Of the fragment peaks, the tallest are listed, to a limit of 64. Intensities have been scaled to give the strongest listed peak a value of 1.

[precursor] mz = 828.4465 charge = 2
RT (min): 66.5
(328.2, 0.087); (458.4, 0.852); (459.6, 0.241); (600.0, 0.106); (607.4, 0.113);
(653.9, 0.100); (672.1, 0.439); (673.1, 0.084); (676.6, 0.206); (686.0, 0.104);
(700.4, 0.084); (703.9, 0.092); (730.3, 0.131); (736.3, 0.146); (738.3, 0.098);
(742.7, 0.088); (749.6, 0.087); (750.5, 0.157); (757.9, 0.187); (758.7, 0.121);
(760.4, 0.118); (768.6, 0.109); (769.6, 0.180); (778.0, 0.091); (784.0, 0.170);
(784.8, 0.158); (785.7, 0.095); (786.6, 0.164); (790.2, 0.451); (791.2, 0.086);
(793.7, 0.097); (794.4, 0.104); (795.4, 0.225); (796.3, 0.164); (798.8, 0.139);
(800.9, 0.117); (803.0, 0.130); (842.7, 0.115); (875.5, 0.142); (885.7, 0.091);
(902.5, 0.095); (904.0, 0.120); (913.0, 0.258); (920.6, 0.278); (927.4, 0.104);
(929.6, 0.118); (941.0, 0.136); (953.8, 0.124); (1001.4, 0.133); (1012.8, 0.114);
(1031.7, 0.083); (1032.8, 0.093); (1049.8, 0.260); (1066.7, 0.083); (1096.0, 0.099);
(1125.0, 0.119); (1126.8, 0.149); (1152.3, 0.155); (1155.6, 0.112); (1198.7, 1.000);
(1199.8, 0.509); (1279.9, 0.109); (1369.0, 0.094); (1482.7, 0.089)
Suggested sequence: AIEHREYLADIGLR (prob. 0.99)
Modified residues: none
Chemical formula: C73H118N22O22
Backbone bonds with an ion: 5 of 13
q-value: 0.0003
Order taken from the database: A1-E3, H4-R5, Y7-D10, I11-G12, L13-R14
Fragment annotation:
(328.2, 0.087) unknown; (458.4, 0.852) y4; (459.6, 0.241) unknown; (600.0, 0.106) unknown; (607.4, 0.113) b5;
(653.9, 0.100) unknown; (672.1, 0.439) y11(2+); (673.1, 0.084) unknown; (676.6, 0.206) unknown; (686.0, 0.104) unknown;
(700.4, 0.084) unknown; (703.9, 0.092) unknown; (730.3, 0.131) unknown; (736.3, 0.146) unknown; (738.3, 0.098) unknown;
(742.7, 0.088) unknown; (749.6, 0.087) unknown; (750.5, 0.157) unknown; (757.9, 0.187) unknown; (758.7, 0.121) unknown;
(760.4, 0.118) unknown; (768.6, 0.109) unknown; (769.6, 0.180) unknown; (778.0, 0.091) unknown; (784.0, 0.170) unknown;
(784.8, 0.158) unknown; (785.7, 0.095) unknown; (786.6, 0.164) unknown; (790.2, 0.451) unknown; (791.2, 0.086) unknown;
(793.7, 0.097) unknown; (794.4, 0.104) unknown; (795.4, 0.225) unknown; (796.3, 0.164) unknown; (798.8, 0.139) unknown;
(800.9, 0.117) unknown; (803.0, 0.130) unknown; (842.7, 0.115) unknown; (875.5, 0.142) unknown; (885.7, 0.091) unknown;
(902.5, 0.095) unknown; (904.0, 0.120) unknown; (913.0, 0.258) unknown; (920.6, 0.278) y8; (927.4, 0.104) unknown;
(929.6, 0.118) unknown; (941.0, 0.136) unknown; (953.8, 0.124) unknown; (1001.4, 0.133) unknown; (1012.8, 0.114) unknown;
(1031.7, 0.083) y9-H2O; (1032.8, 0.093) unknown; (1049.8, 0.260) y9; (1066.7, 0.083) b9-NH3; (1096.0, 0.099) unknown;
(1125.0, 0.119) unknown; (1126.8, 0.149) unknown; (1152.3, 0.155) unknown; (1155.6, 0.112) unknown; (1198.7, 1.000) b10;
(1199.8, 0.509) b10 13C; (1279.9, 0.109) unknown; (1369.0, 0.094) b12; (1482.7, 0.089) unknown

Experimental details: The sample under study is from Haloferax volcanii. Digestion of the proteins employed trypsin. Peptides were fragmented with CID and the spectra were recorded on LTQ Orbitrap Velos. The fragment scans are low resolution (about ±0.5 m/z).